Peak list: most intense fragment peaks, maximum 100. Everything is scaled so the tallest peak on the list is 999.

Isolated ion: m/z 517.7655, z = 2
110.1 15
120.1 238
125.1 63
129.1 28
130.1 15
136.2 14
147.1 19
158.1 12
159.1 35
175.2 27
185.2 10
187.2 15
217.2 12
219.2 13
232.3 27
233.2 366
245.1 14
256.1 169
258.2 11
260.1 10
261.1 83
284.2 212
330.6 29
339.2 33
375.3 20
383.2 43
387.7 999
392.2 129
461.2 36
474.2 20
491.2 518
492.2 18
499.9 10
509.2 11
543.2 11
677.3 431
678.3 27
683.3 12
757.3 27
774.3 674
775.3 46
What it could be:
1. LFPWVC(cam)GR [99%]
Modified residues: carbamidomethylation on C6; Molecular formula: C49H71N13O10S; Calculated monoisotopic mass: 1033.5168 Da; Intensity explained: 83%; Bonds covered: 7 of 7; Stretches of unproven order: none
Peak assignments: 175.2: y_1; 232.3: y_2; 392.2: y_3; 491.2: y_4; 677.3: y_5; 339.2: y_5(2+); 774.3: y_6; 387.7: y_6(2+); 461.2: y_7(2+); 261.1: b_2; 375.3: y_3-NH3; 474.2: y_4-NH3; 757.3: y_6-NH3; 233.2: a_2; 120.1: imm F; 159.1: imm W; 492.2: y_4 iso1; 678.3: y_5 iso1; 775.3: y_6 iso1

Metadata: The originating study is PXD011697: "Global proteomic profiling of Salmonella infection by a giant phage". Material from Salmonella phage SPN3US was analysed. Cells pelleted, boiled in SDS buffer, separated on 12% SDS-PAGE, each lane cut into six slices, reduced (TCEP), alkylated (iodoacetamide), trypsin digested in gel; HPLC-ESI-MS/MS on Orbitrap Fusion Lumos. Recorded for this sample: material: cells; medium: M9CA medium with glucose. Protein digestion was performed with trypsin. Which instrument? Orbitrap Fusion Lumos. Fragments were measured at unit resolution, so match them within 0.5 m/z.